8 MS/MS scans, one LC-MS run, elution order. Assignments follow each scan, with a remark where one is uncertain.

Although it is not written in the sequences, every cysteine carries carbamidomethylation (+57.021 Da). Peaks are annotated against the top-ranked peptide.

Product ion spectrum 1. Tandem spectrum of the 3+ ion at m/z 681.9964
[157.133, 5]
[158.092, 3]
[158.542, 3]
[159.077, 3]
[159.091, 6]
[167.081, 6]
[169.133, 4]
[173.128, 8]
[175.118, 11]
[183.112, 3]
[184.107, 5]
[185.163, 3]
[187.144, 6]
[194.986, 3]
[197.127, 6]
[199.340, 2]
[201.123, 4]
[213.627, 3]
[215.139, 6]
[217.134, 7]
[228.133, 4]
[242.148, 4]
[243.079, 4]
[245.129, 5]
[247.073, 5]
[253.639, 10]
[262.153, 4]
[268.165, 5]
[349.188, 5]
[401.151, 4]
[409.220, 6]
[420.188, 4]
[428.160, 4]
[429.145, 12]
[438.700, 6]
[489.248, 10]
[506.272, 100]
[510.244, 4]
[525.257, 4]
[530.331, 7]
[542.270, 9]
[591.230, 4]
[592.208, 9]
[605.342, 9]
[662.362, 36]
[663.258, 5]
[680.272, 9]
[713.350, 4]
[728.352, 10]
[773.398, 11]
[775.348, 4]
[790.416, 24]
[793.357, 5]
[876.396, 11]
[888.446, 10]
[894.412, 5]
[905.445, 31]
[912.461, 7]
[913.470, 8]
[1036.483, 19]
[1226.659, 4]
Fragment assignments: 158.092 = y1-NH3, 169.133 = internal-VP-CO, 175.118 = y1, 187.144 = internal-LT-CO, 197.127 = internal-VP, 215.139 = internal-LT, 243.079 = b2-NH3, 245.129 = y2-NH3, 247.073 = internal-MN[+0.9840], 253.639 = y4++, 262.153 = y2, 409.220 = y3, 428.160 = b4-H2O, 429.145 = b4-NH3, 489.248 = y4-NH3, 506.272 = y4, 510.244 = y9-NH3++, 591.230 = b5-H2O, 592.208 = b5-NH3, 605.342 = y5, 662.362 = y6, 680.272 = b6, 773.398 = y7-NH3, 775.348 = b7-H2O, 790.416 = y7, 793.357 = b7, 876.396 = b8-H2O, 894.412 = b8, 905.445 = y8, 1036.483 = y9
Call: QMN[+0.9840]AYALTLMDQGVPFSR at M+1
Match confidence: 85%
Modified residues: deamidation on N3
Chemical formula: C89H139N23O28S2
Explained intensity: 71%
Organism: Pseudoramibacter alactolyticus
Observed mass: 2042.967 Da (M+1 peak)

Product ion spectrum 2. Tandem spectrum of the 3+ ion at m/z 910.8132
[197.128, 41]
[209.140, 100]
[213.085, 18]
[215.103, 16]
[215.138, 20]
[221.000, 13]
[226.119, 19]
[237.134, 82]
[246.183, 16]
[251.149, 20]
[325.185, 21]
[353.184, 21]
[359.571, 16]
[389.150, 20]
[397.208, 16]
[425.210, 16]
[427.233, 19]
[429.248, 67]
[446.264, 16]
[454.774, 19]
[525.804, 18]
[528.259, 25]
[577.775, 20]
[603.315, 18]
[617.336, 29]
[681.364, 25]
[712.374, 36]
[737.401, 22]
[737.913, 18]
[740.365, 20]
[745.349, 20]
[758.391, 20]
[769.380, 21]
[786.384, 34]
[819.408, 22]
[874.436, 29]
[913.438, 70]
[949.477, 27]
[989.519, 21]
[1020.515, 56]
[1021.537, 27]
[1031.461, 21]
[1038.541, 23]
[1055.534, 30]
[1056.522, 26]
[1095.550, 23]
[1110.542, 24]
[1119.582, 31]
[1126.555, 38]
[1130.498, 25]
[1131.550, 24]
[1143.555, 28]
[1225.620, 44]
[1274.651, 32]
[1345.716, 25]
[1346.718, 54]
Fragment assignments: 246.183 = y2, 251.149 = b2, 446.264 = y4, 528.259 = b9++, 712.374 = b6, 740.365 = b14-H2O++, 758.391 = y7-NH3, 949.477 = y9, 1020.515 = y10, 1119.582 = y11, 1225.620 = b11
Call: HIYAQVIDDVAGNTLVASSTLDAEVK at M+1
Match confidence: 85%
Modified residues: none
Chemical formula: C119H193N31O42
Explained intensity: 19%
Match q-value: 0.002
Organism: Pseudoramibacter alactolyticus
Observed mass: 2729.418 Da (M+1 peak)

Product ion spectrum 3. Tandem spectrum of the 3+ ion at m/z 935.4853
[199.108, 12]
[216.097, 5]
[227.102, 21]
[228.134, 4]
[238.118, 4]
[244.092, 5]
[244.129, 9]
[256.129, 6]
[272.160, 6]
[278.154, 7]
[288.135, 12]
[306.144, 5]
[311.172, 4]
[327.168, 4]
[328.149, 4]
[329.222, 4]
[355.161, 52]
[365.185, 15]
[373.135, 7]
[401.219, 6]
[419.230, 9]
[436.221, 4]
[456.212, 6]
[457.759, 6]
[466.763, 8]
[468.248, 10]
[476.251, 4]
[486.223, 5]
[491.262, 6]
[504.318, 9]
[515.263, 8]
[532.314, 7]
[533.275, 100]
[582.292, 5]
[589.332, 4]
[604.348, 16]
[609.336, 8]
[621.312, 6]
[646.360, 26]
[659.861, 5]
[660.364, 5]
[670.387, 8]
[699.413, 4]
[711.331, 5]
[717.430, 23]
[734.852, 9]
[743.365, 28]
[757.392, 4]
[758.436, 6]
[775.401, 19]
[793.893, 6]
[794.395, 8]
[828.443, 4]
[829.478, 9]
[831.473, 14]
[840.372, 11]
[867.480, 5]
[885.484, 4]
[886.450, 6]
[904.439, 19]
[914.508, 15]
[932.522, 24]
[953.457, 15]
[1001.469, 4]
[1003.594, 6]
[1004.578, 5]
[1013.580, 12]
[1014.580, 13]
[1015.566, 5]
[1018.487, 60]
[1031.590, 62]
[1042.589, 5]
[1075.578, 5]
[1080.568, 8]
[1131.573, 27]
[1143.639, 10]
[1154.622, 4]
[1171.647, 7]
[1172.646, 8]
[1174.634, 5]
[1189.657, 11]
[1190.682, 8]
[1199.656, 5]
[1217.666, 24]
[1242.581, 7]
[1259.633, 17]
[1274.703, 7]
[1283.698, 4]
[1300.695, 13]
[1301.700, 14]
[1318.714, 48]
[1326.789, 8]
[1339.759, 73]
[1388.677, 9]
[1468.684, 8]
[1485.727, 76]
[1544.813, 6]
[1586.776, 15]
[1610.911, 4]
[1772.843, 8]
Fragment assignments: 199.108 = internal-TP, 216.097 = internal-NT, 227.102 = internal-PE, 228.134 = internal-LN, 238.118 = internal-PAS-H2O, 244.092 = internal-NE, 256.129 = internal-PAS, 278.154 = y2, 288.135 = internal-WT, 306.144 = internal-GTF, 327.168 = b4-NH3, 328.149 = internal-TPE, 355.161 = internal-PEQ, 365.185 = y3, 373.135 = internal-NEE, 419.230 = internal-GTFL, 436.221 = y4, 456.212 = internal-TPEQ, 457.759 = b9-H2O++, 466.763 = b9++, 468.248 = internal-PEQI, 486.223 = internal-INEE, 491.262 = b5, 515.263 = y5-H2O, 533.275 = y5, 582.292 = internal-PEQIN, 604.348 = b6, 609.336 = b11++, 621.312 = y11-H2O++, 646.360 = y6, 659.861 = b12++, 660.364 = b12++ iso1, 699.413 = b7-H2O, 711.331 = internal-PEQINE, 717.430 = b7, 734.852 = y13-NH3++, 743.365 = y13++, 757.392 = y7-H2O, 775.401 = y7, 793.893 = y14++, 794.395 = y14++ iso1, 831.473 = b8, 904.439 = y8, 914.508 = b9-H2O, 932.522 = b9, 1001.469 = y9-NH3, 1003.594 = a10, 1013.580 = b10-H2O, 1014.580 = b10-H2O iso1, 1018.487 = y9, 1031.590 = b10, 1131.573 = y10, 1199.656 = b11-H2O, 1217.666 = b11, 1259.633 = y11, 1300.695 = b12-H2O, 1301.700 = b12-NH3, 1318.714 = b12, 1388.677 = y12, 1485.727 = y13, 1544.813 = b14, 1586.776 = y14, 1772.843 = y15
Call: KGGTFLLNTVWTPEQINEELPASMK at M+1
Match confidence: 99%
Modified residues: none
Chemical formula: C126H199N31O39S
Explained intensity: 76%
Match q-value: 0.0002
Organism: Pseudoramibacter alactolyticus
Observed mass: 2803.434 Da (M+1 peak)

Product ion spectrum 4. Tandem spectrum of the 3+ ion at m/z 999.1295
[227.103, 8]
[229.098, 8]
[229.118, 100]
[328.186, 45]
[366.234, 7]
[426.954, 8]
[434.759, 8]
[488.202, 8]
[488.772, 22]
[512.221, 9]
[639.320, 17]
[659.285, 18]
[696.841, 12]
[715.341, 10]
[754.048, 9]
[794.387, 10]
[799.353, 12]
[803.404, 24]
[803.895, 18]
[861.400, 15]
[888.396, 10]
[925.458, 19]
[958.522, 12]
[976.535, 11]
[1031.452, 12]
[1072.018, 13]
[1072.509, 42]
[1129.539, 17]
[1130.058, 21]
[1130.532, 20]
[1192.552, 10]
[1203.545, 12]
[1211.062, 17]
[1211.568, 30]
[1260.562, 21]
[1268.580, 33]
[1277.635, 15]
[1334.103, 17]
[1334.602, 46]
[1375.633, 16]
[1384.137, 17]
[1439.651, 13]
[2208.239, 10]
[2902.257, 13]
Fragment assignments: 229.118 = b2, 328.186 = b3, 488.772 = y8++, 639.320 = y10++, 696.841 = y11++, 794.387 = y13-H2O++, 803.404 = y13++, 958.522 = y8-H2O, 976.535 = y8, 1072.018 = y17++, 1129.539 = y18++, 1192.552 = b20-H2O++, 1211.062 = y19++, 1211.568 = y19++ iso1, 1268.580 = y20++, 1277.635 = y10, 1334.103 = y21++, 1334.602 = y21++ iso1, 1375.633 = y11-NH3, 1439.651 = y23-NH3++
Call: VEVMDYDFFKDNVDWDAIQAFRDR at M+1
Match confidence: 85%
Other candidates: VEVMDYDFFKDN[+0.9840]VDWDAIQAFRDR (5%)
Modified residues: none
Chemical formula: C135H192N34O42S
Explained intensity: 59%
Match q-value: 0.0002
Organism: Pseudoramibacter alactolyticus
Observed mass: 2994.367 Da (M+1 peak)

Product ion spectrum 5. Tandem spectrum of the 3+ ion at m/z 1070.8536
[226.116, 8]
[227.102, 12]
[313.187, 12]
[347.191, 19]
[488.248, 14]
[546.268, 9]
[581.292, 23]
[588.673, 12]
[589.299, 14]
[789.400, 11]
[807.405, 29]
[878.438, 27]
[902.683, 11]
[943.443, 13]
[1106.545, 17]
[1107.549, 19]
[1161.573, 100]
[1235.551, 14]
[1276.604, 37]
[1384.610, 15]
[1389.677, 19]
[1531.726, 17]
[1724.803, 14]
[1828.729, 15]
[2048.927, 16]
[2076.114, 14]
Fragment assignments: 227.102 = internal-PE, 313.187 = internal-PSK, 347.191 = y3, 488.248 = b5-H2O, 581.292 = y10++, 589.299 = internal-PSKEF, 1161.573 = y10, 1276.604 = y11, 1389.677 = y12, 1531.726 = b28++
Call: ALYSASEGYPSKEFFAALDPEFENVVAEK at M+2
Match confidence: 60%
Observed mass: 3209.539 Da (M+2 peak)

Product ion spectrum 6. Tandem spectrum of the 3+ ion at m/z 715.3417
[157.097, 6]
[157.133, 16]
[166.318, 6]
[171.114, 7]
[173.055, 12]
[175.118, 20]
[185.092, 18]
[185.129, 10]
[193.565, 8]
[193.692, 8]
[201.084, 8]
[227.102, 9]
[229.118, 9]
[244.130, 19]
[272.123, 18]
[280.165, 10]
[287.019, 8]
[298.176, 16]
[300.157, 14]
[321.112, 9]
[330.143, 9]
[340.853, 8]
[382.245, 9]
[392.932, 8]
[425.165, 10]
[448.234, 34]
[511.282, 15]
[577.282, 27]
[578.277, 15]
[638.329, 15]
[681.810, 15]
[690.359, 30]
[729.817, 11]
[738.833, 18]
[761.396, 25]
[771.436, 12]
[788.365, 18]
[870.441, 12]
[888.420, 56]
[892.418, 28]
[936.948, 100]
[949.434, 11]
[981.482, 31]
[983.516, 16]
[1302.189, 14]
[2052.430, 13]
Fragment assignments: 157.097 = internal-GV, 157.133 = internal-AL-CO, 173.055 = b2, 175.118 = y1, 185.092 = internal-PS, 185.129 = internal-AL, 244.130 = a3, 272.123 = b3, 280.165 = internal-PSI-H2O, 298.176 = internal-PSI, 448.234 = y4, 577.282 = y5, 681.810 = y12++, 690.359 = y6, 738.833 = y13++, 761.396 = y7, 788.365 = y14++, 888.420 = y16++, 936.948 = y17++, 981.482 = y9
Call: DGVPSIVNPFDGYALEMAAR with a sodium ion in place of a proton (+21.982 Da) (unlocalised)
Match confidence: 90%
Organism: Pseudoramibacter alactolyticus
Observed mass: 2143.003 Da

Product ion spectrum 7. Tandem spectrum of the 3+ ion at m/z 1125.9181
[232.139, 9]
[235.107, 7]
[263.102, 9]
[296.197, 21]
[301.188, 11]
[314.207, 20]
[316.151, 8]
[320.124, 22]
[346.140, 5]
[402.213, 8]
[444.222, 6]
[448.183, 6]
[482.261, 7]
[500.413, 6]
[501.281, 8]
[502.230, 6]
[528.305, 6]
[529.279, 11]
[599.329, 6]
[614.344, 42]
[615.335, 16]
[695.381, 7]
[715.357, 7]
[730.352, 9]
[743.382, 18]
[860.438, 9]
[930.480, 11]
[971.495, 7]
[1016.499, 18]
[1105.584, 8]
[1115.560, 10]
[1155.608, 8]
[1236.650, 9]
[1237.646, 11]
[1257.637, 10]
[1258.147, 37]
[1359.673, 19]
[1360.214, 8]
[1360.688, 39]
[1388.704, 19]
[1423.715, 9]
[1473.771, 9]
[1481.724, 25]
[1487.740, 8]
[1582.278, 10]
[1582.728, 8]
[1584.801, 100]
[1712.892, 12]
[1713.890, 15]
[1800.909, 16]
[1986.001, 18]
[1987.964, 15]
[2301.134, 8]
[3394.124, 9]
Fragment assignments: 232.139 = y2, 296.197 = b3-H2O, 314.207 = b3, 316.151 = internal-TVD, 402.213 = internal-WSK, 444.222 = internal-GIWS, 502.230 = internal-VCLE, 528.305 = b5, 529.279 = internal-PNFGI, 599.329 = b6, 614.344 = y5, 695.381 = b8-H2O, 715.357 = internal-PNFGIW, 743.382 = y6, 860.438 = b9, 1016.499 = y8, 1115.560 = y9, 1257.637 = y22++, 1258.147 = y22++ iso1, 1359.673 = y11, 1360.688 = y11 iso1, 1388.704 = b14, 1423.715 = y26++, 1487.740 = y13, 1584.801 = y14, 1712.892 = y15, 1713.890 = y15 iso1, 1986.001 = y17
Call: LVTVDAGGFPNFGIWSKPGAPFVCLEPWVGR at M+2
Match confidence: 80%
Other candidates: LVTVDAGGFPN[+0.9840]FGIWSKPGAPFVCLEPWVGR at M+1 (10%)
Organism: Pseudoramibacter alactolyticus
Observed mass: 3374.732 Da (M+2 peak)

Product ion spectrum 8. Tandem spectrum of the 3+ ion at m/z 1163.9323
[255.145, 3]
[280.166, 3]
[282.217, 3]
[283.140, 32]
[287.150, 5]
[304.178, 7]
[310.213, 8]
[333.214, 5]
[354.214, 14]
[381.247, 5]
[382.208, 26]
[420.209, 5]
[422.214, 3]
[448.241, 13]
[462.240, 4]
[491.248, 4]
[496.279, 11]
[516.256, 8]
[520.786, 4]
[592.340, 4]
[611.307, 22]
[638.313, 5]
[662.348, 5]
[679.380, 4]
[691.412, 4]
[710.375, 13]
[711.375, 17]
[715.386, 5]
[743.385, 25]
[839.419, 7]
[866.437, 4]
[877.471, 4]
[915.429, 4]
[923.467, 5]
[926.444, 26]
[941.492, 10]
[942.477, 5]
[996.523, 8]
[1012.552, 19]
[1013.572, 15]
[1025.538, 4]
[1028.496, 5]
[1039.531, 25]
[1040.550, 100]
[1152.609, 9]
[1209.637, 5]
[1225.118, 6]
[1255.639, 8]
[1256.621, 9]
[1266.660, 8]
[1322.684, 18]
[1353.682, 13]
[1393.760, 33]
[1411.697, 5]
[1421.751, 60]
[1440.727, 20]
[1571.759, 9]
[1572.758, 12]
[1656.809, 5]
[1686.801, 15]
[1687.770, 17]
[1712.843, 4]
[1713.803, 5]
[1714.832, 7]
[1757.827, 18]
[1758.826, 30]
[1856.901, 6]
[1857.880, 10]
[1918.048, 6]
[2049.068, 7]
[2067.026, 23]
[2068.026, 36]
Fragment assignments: 283.140 = internal-PAN, 287.150 = b2-NH3, 304.178 = b2, 310.213 = internal-VPL, 333.214 = y3, 381.247 = internal-PLVA, 382.208 = internal-VPAN, 420.209 = y7++, 448.241 = y4, 462.240 = b8-H2O++, 496.279 = internal-PLVAD, 516.256 = b4, 520.786 = b9++, 611.307 = y5, 638.313 = internal-PDNLPT, 710.375 = y6, 711.375 = b13++, 715.386 = a6, 743.385 = b6, 839.419 = y7, 923.467 = b8-H2O, 926.444 = y8, 941.492 = b8, 1012.552 = a9, 1039.531 = y9, 1040.550 = b9, 1152.609 = y10, 1225.118 = b23++, 1266.660 = y11, 1322.684 = b12, 1353.682 = y12, 1393.760 = a13, 1421.751 = b13, 1440.727 = y13, 1571.759 = y14, 1572.758 = y14 iso1, 1686.801 = y15, 1757.827 = y16, 1758.826 = y16 iso1, 1856.901 = y17, 2067.026 = y19, 2068.026 = y19 iso1
Call: FRPDNLPTVPANVPLVADMSSNILSEVYDVSK at M+2
Match confidence: 99%
Modified residues: none
Chemical formula: C155H247N39O50S
Explained intensity: 80%
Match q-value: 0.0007
Organism: Pseudoramibacter alactolyticus
Observed mass: 3488.775 Da (M+2 peak)

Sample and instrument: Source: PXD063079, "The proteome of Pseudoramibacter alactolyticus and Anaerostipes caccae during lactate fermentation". Organisms in this study: Anaerostipes caccae and Pseudoramibacter alactolyticus. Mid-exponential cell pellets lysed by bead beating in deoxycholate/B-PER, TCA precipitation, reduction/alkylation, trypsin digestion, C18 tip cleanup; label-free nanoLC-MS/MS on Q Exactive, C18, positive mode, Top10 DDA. Sample details: material: cells; time: mid-exponential phase. Digestion enzyme: trypsin. The instrument was Q Exactive, and the fragmentation method was HCD.